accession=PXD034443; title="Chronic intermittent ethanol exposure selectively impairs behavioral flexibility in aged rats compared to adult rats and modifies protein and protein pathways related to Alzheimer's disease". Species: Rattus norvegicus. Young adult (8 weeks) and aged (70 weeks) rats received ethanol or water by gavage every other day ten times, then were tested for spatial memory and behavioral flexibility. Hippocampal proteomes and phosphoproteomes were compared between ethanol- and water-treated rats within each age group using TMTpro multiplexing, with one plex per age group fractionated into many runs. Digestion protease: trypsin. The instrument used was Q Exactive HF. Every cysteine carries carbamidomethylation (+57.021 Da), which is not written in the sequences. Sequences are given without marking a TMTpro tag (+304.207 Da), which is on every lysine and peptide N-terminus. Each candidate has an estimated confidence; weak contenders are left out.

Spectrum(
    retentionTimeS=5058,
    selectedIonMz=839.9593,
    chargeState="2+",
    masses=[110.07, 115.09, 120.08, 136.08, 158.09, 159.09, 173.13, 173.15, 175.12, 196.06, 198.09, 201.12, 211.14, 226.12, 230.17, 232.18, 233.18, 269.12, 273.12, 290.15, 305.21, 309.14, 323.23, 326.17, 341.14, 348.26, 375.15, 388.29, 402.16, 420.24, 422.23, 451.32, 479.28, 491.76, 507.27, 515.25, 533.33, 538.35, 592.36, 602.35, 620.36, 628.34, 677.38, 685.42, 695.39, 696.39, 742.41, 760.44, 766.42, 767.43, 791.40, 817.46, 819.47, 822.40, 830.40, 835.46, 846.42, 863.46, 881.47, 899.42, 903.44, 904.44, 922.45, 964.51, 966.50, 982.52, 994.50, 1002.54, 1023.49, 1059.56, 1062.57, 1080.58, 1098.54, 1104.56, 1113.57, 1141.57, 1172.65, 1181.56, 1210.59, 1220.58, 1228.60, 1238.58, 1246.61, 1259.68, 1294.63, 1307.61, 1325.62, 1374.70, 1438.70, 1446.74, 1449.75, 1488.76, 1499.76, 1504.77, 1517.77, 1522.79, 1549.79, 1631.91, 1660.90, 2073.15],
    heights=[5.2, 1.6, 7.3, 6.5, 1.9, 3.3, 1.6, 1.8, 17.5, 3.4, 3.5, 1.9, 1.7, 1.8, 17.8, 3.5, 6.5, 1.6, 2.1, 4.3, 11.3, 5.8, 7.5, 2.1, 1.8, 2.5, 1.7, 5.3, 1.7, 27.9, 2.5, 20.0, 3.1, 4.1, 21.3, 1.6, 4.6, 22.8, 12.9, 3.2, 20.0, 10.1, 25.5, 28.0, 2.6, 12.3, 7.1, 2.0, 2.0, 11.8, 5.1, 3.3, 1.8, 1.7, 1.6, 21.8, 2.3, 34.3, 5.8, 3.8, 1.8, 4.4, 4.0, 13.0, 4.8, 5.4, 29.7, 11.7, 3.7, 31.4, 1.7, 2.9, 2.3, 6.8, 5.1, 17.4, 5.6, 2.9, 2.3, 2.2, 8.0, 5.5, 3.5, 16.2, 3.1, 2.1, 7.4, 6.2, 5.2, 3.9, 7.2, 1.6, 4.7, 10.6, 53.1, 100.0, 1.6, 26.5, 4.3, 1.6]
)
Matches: {"DSIGWMFSK": "99%"}
PTMs: only the fixed ones; Molecular formula: C65[13C]14H121N13[15N]4O20S; Monoisotopic mass: 1677.9046 Da; Bond coverage: 8 of 8; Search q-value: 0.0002; Organism: Rattus norvegicus; Precursor neutral mass: 1677.904 Da
Matched peaks: F immonium = 120.08 | W immonium = 159.09 | intact tag = 305.21 | int(GWM) = 375.15 | b1+ = 420.24 | y1+ = 451.32 | a2+ = 479.28 | b2+ = 507.27 | y2+ = 538.35 | a3+ = 592.36 | b3-H2O+ = 602.35 | b3+ = 620.36 | b4+ = 677.38 | y3+ = 685.42 | a5+ = 835.46 | b5+ = 863.46 | a6+ = 966.50 | b6+ = 994.50 | y5+ = 1002.54 | y6+ = 1059.56 | a7+ = 1113.57 | b7+ = 1141.57 | y7+ = 1172.65 | b8-H2O+ = 1210.59 | b8+ = 1228.60 | y8+ = 1259.68
Apparently also in the isolation window: DLYANTVLSGGTTMYPGIADR (3+), giving y1+ = 175.12 | y2+ = 290.15 | b2+ = 533.33 | y6+ = 628.34 | b3+ = 696.39 | b4+ = 767.43 | y7+ = 791.40 | b5+ = 881.47 | y8+ = 922.45 | b6+ = 982.52 | y9+ = 1023.49 | y11+ = 1181.56 | y12+ = 1238.58 | y13+ = 1325.62 | y14+ = 1438.70